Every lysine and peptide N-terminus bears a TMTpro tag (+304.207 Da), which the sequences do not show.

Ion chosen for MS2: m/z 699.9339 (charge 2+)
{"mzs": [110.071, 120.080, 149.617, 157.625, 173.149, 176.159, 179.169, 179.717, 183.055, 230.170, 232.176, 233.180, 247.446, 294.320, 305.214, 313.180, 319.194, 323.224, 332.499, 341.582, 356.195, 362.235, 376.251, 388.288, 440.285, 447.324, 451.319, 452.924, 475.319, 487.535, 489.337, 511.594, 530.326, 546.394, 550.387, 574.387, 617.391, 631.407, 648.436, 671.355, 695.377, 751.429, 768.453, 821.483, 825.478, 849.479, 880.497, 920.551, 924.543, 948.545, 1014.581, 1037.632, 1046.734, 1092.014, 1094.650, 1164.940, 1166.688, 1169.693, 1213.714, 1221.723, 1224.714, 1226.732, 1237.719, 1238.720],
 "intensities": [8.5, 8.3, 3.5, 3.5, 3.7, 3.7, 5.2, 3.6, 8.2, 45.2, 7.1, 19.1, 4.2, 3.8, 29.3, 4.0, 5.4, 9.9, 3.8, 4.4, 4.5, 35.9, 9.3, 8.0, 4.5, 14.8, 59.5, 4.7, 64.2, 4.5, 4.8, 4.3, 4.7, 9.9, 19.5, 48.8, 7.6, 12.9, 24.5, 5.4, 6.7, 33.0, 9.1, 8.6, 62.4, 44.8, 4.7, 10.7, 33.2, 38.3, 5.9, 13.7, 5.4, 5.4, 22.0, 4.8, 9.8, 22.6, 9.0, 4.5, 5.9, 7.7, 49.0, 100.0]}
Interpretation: GLVGW(+31.99)VK
Conf.: very likely
Chemical formula: C53[13C]14H109N11[15N]4O16
Calculated monoisotopic mass: 1397.8528 Da
Precursor mass error: +0.3 ppm
Explained intensity: 52%
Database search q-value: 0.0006
From protein: Acylphosphatase-2 (Acyp2, P56375)
Location: 42-48
Organism: Mus musculus
Neutral mass: 1397.853 Da
Identified fragments:
m/z 305.21: whole tag
m/z 362.24: b1
m/z 447.32: a2
m/z 451.32: y1
m/z 475.32: b2
m/z 546.39: a3
m/z 550.39: y2
m/z 574.39: b3
m/z 631.41: b4
m/z 751.43: y3-NH3
m/z 768.45: y3
m/z 821.48: a5
m/z 825.48: y4
m/z 849.48: b5
m/z 920.55: a6
m/z 924.54: y5
m/z 948.55: b6
m/z 1037.63: y6

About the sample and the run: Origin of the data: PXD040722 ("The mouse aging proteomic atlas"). The analysed material came from Mus musculus. Sample conditions: strain: C57BL/6J; genotype: wild type; mixed in run: ages 6, 15, 24 and 30 months. Digestion enzyme: trypsin. Mass spectrometer: Orbitrap Fusion Lumos.